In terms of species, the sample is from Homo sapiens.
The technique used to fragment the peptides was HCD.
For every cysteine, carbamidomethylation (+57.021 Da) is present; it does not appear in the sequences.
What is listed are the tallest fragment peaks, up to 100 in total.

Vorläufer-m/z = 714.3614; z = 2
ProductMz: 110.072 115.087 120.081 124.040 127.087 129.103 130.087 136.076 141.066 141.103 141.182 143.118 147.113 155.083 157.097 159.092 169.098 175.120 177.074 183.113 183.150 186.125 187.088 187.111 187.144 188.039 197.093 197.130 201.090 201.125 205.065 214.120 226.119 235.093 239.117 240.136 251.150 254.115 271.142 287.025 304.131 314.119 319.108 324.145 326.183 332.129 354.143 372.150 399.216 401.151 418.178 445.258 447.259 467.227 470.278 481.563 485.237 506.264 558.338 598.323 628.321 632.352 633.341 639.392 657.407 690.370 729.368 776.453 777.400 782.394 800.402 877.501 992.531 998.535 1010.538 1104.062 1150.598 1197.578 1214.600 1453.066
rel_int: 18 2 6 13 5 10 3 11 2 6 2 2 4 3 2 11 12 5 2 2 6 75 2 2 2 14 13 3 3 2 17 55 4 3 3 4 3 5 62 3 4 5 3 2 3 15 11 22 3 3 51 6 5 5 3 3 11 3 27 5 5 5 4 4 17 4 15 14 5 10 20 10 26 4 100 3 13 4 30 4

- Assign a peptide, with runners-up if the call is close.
  NVGM(+15.99)PIAMLLHTD
Assignment confidence: almost certain

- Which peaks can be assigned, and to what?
  Imm-H (110.072); internal VG-CO (129.103); internal VG (157.097); a2 (186.125); b2-NH3 (197.093); internal GM(+15.99) (205.065); b2 (214.120); y2 (235.093); internal HT (239.117); internal LH (251.150); b3-NH3 (254.115); b3 (271.142); y3-H2O (354.143); y3 (372.150); b4-NH3 (401.151); b4 (418.178); y4-H2O (467.227); y4 (485.237); y5 (598.323); b6 (628.321); internal PIAMLL (639.392); y6 (729.368); y7-H2O (782.394); y7 (800.402); y9-H2O (992.531); y9 (1010.538); y11-CH4SO (1150.598); y11 (1214.600)

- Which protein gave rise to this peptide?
  Bifunctional methylenetetrahydrofolate dehydrogenase/cyclohydrolase 2, mitochondrial (MTHFD2L, Q9H903), residues 218 to 230; it is shared, with other genes numbering 1.